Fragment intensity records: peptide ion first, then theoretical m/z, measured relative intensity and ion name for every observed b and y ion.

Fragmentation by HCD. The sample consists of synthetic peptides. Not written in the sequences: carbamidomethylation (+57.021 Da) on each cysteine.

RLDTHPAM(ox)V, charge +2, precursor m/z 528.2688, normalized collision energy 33
265.122	21	y2
312.167	18	b5 2+
336.159	6	y3
360.693	10	b6 2+
385.219	17	b3
396.212	45	b7 2+
433.212	31	y4
469.729	23	b8 2+
486.267	8	b4
623.326	100	b5
671.318	2	y6
720.379	2	b6
791.416	13	b7

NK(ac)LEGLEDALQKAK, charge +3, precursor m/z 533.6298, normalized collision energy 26
147.113	5	y1
218.150	3	y2
285.156	39	b2
294.197	1	y5 2+
329.716	5	y6 2+
346.245	3	y3
387.229	5	y7 2+
398.240	8	b3
413.719	1	b7 2+
451.751	4	y8 2+
474.303	7	y4
527.282	3	b4
536.803	20	y10 2+
584.304	5	b5
587.388	7	y5
601.325	42	y11 2+
657.867	100	y12 2+
697.388	4	b6
742.920	12	y13 2+
773.452	9	y7
902.494	5	y8
941.457	2	b8
1072.600	3	y10

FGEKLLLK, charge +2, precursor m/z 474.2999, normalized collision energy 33
147.113	100	y1
205.097	18	b2
260.197	33	y2
334.140	8	b3
373.281	15	y3
400.766	44	y7 2+
462.235	14	b4
486.365	15	y4
575.319	28	b5
614.460	22	y5
688.403	60	b6
743.503	23	y6
800.524	86	y7

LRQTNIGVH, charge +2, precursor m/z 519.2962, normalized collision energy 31
156.077	100	y1
255.145	10	y2
270.192	3	b2
312.167	10	y3
392.227	3	b7 2+
425.251	4	y4
441.761	2	b8 2+
499.299	2	b4
613.342	6	b5
640.341	2	y6
726.426	6	b6
768.400	2	y7
783.447	20	b7
882.516	70	b8

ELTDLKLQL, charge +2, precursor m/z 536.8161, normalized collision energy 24
132.102	42	y1
243.134	68	b2
260.160	14	y2
344.182	8	b3
373.245	9	y3
407.239	15	b7 2+
415.753	35	y7 2+
459.209	4	b4
471.269	11	b8 2+
472.295	6	y8 2+
501.340	55	y4
572.293	4	b5
614.424	31	y5
700.388	5	b6
729.451	46	y6
813.472	14	b7
830.498	100	y7
941.530	11	b8
943.582	1	y8

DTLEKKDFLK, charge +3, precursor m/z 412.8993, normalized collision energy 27
147.113	14	y1
217.082	17	b2
260.197	4	y2
325.697	2	y5 2+
330.166	1	b3
389.745	18	y6 2+
415.716	2	b7 2+
454.266	18	y7 2+
510.808	100	y8 2+
522.292	10	y4
545.793	2	b9 2+
561.332	20	y9 2+
650.387	9	y5
778.482	10	y6
907.525	4	y7

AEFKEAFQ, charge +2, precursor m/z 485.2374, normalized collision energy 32
147.076	100	y1
201.087	55	b2
294.145	22	y2
348.155	14	b3
365.182	3	y3
476.250	39	b4
494.225	4	y4
605.293	18	b5
622.320	20	y5
676.330	26	b6
769.388	43	y6
823.398	7	b7
898.430	2	y7